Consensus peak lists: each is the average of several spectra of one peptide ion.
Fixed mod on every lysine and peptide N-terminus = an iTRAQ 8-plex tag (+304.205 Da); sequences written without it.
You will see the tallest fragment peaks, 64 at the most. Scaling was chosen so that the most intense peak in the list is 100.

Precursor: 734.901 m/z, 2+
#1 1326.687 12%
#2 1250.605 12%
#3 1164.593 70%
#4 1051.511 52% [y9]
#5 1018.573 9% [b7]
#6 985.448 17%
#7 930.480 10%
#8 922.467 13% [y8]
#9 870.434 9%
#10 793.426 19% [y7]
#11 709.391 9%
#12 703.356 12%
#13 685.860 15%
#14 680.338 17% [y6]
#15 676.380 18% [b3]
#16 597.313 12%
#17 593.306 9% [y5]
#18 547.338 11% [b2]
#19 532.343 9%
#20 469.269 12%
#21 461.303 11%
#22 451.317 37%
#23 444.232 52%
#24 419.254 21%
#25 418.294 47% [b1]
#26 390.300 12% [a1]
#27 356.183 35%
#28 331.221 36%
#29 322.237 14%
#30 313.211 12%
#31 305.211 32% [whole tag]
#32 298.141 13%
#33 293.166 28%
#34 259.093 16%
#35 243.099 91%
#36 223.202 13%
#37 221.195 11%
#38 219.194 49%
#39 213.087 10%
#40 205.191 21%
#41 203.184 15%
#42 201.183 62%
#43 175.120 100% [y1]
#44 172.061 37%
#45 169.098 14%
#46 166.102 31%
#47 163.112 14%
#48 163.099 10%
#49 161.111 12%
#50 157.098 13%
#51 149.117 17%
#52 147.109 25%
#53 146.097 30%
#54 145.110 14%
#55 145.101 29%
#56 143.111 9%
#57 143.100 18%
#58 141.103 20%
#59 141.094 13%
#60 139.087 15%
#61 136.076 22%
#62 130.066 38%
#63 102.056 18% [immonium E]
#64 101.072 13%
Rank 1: IEEISAAFER, probability 0.99
PTMs: only the fixed ones | Calculated monoisotopic mass: 1467.7876 Da | Explained intensity: 24% | Source protein: Fructose-bisphosphate aldolase class 1 (fbaB, P0A991) | Protein's organism: Escherichia coli | Residues the ladder does not order: F8-E9

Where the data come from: Material from Escherichia coli was analysed. Fragmentation used: HCD.